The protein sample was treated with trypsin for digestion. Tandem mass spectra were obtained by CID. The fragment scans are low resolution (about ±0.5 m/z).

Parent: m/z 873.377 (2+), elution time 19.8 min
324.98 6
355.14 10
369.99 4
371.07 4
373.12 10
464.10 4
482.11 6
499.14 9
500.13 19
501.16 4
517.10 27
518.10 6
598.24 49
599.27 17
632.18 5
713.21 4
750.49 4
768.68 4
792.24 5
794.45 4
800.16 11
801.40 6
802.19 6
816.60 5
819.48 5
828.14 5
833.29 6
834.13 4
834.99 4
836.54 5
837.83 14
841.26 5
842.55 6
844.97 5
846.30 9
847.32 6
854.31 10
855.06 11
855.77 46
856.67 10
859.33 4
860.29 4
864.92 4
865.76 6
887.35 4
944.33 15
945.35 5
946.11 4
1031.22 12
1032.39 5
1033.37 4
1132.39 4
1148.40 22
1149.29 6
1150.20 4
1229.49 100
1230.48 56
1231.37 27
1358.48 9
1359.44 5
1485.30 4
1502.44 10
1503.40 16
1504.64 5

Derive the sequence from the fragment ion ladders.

Given a precursor m/z of 873.377 and a charge of 2+, the neutral mass equals 1744.739 Da.

y series read C-terminus first; origin at water plus a proton (19.018):
y ion 373.12: +354.10 = an unresolved gap
y ion 501.16: +128.04 = K/Q
y ion 598.24: +97.08 = P
y ion 713.21: +114.97 = D
y ion 800.16: +86.95 = S
y ion 887.35: +87.19 = S
y ion 944.33: +56.98 = G
y ion 1031.22: +86.89 = S
y ion 1132.39: +101.17 = T
y ion 1229.49: +97.10 = P
y ion 1358.48: +128.99 = E
Subtracting the last y ion from MH+: 387.27 = an unresolved gap

With a proton (1.007) as the starting point, the b ladder from the N-terminus reads:
b ion 517.10: +516.09 = an unresolved gap
b ion 802.19: +285.09 = perhaps E + R, or V + W (order unknown)
b ion 859.33: +57.14 = G
b ion 1148.40: +289.07 = perhaps C(+57.02) + E (order unknown)
b ion 1502.44: +354.04 = an unresolved gap
The gap from the last b ion to the whole peptide (MH+, less water) is 225.30, which corresponds to perhaps K/Q + P (order unknown)

Given the precursor mass, the b ion at 1502.44 and the y ion at 373.12 break bonds that are 128.81 apart: E

From these steps alone: [387.27 Da]EPTSGSSDP(K/Q)E[225.30 Da].

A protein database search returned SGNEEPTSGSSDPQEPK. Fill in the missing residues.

387.27: SGNE, 387.139 by calculation
225.30: PK, 225.148 by calculation
Peptide mass: 1744.739 Da (calculated).

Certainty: very strong
Explained peaks: y3 at 373.12, y4 at 501.16, y5 at 598.24, y6 at 713.21, y7 at 800.16, y8 at 887.35, y9 at 944.33, y10 at 1031.22, y11 at 1132.39, y12 at 1229.49, y13 at 1358.48, b5 at 517.10, b8 at 802.19, b9 at 859.33, b12 at 1148.40, b15 at 1502.44, y3-H2O at 355.14, b4-H2O at 369.99, b4-NH3 at 371.07, b5-H2O at 499.14, b5-NH3 at 500.13, b9-H2O at 841.26, b5 13C at 518.10, y5 13C at 599.27, y9 13C at 945.35, y10 13C at 1032.39, b12 13C at 1149.29, y12 13C at 1230.48, y13 13C at 1359.44